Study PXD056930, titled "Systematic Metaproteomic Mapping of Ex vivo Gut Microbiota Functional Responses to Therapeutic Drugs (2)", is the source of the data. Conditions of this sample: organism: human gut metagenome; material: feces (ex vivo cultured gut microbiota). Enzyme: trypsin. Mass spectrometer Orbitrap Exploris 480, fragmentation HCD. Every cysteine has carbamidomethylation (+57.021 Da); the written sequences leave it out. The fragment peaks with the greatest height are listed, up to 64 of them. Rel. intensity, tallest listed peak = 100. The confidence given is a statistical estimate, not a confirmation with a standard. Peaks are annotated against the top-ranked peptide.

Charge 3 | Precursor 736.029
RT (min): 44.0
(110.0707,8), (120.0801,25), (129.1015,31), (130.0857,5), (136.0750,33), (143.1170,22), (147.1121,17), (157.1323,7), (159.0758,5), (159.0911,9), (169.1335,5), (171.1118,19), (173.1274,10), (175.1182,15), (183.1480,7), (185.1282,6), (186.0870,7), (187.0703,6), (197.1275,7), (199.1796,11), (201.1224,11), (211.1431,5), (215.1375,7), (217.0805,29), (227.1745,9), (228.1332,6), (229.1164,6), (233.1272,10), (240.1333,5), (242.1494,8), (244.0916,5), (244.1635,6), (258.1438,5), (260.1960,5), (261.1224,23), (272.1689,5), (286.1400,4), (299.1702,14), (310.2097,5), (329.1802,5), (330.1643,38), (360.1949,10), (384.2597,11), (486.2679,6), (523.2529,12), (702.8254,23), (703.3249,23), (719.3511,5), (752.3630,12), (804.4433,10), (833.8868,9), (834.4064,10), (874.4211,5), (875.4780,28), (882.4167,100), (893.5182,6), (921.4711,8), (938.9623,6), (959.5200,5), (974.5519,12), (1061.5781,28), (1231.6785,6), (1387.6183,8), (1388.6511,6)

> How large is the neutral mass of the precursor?
Subtract 1.00728 from the m/z and multiply the result by 3: 2205.065 Da.

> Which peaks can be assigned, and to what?
175.1182 → y1 +R
360.1949 → y3 +NA
523.2529 → y9^2
702.8254 → y12^2 +PFD
752.3630 → y13^2 +V
833.8868 → y14^2 +Y
882.4167 → y15^2 +P
938.9623 → y16^2 +L
217.0805 → b2 +TD
330.1643 → b3 +L
1387.6183 → y12-NH3
120.0801 → imm. F
136.0750 → imm. Y
703.3249 → y12^2 iso1

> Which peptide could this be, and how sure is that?
  TDLLPYVPFDAERAEENAR: confident

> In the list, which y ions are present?
y1, y3, y9, y12, y13, y14, y15 and y16.